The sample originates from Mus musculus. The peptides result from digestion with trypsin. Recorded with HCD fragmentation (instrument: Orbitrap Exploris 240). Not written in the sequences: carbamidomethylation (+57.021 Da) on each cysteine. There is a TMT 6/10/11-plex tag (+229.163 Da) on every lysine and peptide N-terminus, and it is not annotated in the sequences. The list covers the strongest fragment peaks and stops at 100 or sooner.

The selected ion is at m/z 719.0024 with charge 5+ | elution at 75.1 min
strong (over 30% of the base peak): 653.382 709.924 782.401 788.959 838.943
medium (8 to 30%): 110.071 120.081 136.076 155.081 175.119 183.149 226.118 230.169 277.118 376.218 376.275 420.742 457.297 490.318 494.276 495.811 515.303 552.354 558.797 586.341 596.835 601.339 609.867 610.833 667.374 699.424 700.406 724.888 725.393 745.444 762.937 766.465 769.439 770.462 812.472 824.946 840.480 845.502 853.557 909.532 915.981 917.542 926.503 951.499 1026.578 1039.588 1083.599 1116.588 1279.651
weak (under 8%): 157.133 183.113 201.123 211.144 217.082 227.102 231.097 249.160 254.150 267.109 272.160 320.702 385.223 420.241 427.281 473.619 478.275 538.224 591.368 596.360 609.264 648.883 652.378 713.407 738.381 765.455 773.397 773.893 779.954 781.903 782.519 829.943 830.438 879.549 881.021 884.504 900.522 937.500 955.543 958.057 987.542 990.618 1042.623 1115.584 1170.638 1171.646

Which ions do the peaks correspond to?
y1 +R	175.119
y4 +HKL	782.519
y5 +A	853.557
y5++	427.281
y6 +H	990.618
y6++	495.811
y7++ +L	552.354
y8++ +D	609.867
y9++ +S	653.382
y10++ +L	709.924
y10+++	473.619
y11++ +A	745.444
y12++ +S	788.959
y13++ +L	845.502
y14++ +A	881.021
y15++ +G	909.532
y16++ +P	958.057
b3 +VAD	515.303
b4 +A	586.341
b5 +L	699.424
b6 +A	770.462
b7 +N	884.504
b8 +A	955.543
b9 +A	1026.578
b10 +G	1083.599
b11++ +H	610.833
b12++ +L	667.374
b13++ +D	724.888
b14++ +D	782.401
b15++ +L	838.943
b17++ +PG	915.981
b18++ +A	951.499
y12-H2O++	779.954
y15-H2O++	900.522
b14-H2O++	773.397
b14-NH3++	773.893
b15-H2O++	829.943
b15-NH3++	830.438
internal PG	155.081
internal LS-H2O	183.113
internal LP-CO	183.149
internal LS	201.123
internal LP	211.144
internal PGA	226.118
internal ALS-H2O	254.150
internal ALS	272.160
immonium H	110.071
whole tag	230.169
b13++ isotope	725.393

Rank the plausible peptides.
VADALANAAGHLDDLPGALSALSDLHAHKLR 99%
Likely interfering peptide: IEEVPELPLVVEDKVEGYK, 4+, precursor 718.92. Ions: y1 376.275, y3 596.360, b3 601.339, b4 700.406, b6 926.503, b7 1039.588